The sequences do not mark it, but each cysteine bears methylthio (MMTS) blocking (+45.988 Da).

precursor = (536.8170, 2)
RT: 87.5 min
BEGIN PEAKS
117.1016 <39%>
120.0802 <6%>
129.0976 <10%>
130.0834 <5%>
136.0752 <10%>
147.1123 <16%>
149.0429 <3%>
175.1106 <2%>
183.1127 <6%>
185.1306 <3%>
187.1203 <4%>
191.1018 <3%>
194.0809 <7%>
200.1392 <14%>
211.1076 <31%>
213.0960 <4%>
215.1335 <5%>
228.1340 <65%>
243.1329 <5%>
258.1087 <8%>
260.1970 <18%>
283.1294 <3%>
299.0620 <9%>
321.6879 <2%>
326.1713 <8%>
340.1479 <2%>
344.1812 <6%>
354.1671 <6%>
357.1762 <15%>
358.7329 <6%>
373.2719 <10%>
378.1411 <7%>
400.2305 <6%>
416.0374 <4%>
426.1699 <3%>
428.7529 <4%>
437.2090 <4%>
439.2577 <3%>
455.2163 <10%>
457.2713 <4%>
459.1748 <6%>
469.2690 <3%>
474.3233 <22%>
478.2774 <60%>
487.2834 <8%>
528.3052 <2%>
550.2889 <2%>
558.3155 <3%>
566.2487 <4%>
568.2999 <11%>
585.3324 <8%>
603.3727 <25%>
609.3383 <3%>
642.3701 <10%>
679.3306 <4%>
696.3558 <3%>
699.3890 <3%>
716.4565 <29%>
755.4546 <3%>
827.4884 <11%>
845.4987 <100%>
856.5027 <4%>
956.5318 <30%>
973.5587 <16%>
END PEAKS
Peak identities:
m/z 845.4987: y7
m/z 228.1340: b2
m/z 478.2774: y8-H2O^2+
m/z 211.1076: b2-NH3
m/z 956.5318: y8-NH3
m/z 716.4565: y6
m/z 603.3727: y5
m/z 474.3233: y4
m/z 260.1970: y2
m/z 973.5587: y8
m/z 147.1123: y1
m/z 357.1762: b3
m/z 200.1392: a2
m/z 827.4884: y7-H2O
m/z 487.2834: y8^2+
m/z 326.1713: internal IET-H2O
m/z 258.1087: internal QE
m/z 344.1812: internal IET
m/z 358.7329: y6^2+
m/z 243.1329: internal EI
m/z 528.3052: precursor-NH3^2+
m/z 340.1479: b3-NH3
Likeliest peptide: VQEIETLLK
Assignment confidence: firm, 99%
Elemental formula: C48H85N11O16
Calculated mass: 1071.6176 Da
Mass error: +1.7 ppm
Cleavages seen: 7 of 8
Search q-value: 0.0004
From protein: Endonuclease/exonuclease/phosphatase family protein (HPBE_LOCUS9796, A0A183FQ25)
Organism: Heligmosomoides polygyrus
Neutral mass: 1071.619 Da
Residues whose order the peaks leave open: T6-L7

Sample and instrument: The sample analysed here came from Heligmosomoides polygyrus bakeri. Sample details: material: excretory-secretory products; time: L4 stage (6 days post infection). Proteolysis was carried out with trypsin. The mass spectrometer used for acquisition was LTQ Orbitrap Elite.